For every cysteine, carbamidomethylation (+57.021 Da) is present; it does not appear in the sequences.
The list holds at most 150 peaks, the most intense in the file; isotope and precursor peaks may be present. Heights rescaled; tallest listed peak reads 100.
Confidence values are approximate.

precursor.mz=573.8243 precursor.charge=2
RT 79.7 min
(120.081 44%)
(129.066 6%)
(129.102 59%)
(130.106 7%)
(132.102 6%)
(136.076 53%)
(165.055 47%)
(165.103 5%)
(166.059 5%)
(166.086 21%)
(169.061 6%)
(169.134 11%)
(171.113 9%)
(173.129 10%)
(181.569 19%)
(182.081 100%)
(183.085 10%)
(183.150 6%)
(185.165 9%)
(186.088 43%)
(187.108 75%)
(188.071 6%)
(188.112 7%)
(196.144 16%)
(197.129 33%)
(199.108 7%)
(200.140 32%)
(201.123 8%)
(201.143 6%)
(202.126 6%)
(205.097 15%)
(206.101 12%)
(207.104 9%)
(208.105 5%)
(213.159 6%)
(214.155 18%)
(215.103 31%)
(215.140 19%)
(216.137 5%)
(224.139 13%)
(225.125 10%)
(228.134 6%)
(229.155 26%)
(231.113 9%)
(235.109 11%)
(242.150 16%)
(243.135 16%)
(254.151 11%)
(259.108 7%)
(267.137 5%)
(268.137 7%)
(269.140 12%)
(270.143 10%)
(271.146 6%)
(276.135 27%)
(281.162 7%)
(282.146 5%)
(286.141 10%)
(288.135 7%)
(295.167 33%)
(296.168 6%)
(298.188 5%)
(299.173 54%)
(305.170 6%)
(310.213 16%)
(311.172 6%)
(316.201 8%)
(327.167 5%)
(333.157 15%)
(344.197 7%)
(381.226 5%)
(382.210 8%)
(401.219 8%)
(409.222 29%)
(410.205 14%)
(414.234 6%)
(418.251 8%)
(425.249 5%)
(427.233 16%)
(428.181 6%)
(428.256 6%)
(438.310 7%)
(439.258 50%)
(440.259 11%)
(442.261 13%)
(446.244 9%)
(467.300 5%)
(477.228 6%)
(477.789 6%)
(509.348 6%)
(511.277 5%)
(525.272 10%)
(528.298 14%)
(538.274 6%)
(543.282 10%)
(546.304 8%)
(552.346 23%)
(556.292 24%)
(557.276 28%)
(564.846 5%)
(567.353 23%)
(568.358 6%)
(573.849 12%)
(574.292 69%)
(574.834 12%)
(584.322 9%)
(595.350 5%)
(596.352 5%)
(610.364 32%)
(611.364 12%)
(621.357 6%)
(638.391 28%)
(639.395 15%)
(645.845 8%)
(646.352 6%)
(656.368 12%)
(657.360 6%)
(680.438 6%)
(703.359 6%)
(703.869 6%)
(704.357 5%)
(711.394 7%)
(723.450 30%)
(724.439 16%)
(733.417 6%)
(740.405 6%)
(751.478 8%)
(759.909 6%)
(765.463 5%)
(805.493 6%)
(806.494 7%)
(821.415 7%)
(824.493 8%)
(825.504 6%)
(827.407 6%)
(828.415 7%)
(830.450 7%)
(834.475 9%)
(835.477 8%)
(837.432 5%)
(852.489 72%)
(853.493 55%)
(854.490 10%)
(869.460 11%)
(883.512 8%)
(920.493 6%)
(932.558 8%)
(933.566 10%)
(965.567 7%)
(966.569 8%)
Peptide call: DVAKPVIELY - firm
Chemical formula: C54H87N11O16; Error: +0.7 ppm; Explained intensity: 32%; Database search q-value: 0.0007; Neutral mass: 1145.634 Da; Specificity: one end was not made by the enzyme; Order taken from the database: D1-V2, P5-V6
Fragment matches: 182.08 = y1, 187.11 = a2, 852.49 = b8, 853.49 = b8 13C, 136.08 = imm(Y), 439.26 = PVIE internal, 295.17 = y2, 610.36 = b6, 215.10 = b2, 723.45 = b7, 552.35 = PVIEL internal, 310.21 = PVI internal, 611.36 = b6 13C, 440.26 = PVIE internal 13C, 854.49 = b8 13C2, 286.14 = b3, 183.09 = y1 13C, 834.48 = b8-H2O, 824.49 = a8, 966.57 = b9 13C, 932.56 = y8, 835.48 = b8-H2O 13C, 188.11 = a2 13C, 438.31 = KPVI internal, 965.57 = b9, 414.23 = b4, 296.17 = y2 13C, 733.42 = y6

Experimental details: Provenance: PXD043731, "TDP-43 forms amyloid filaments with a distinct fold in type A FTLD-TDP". The sample was sourced from Homo sapiens. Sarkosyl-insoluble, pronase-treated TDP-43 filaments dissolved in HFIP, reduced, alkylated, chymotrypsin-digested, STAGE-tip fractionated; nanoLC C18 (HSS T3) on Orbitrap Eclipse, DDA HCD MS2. The sample was digested using chymotrypsin. These are HCD spectra acquired on Orbitrap Eclipse.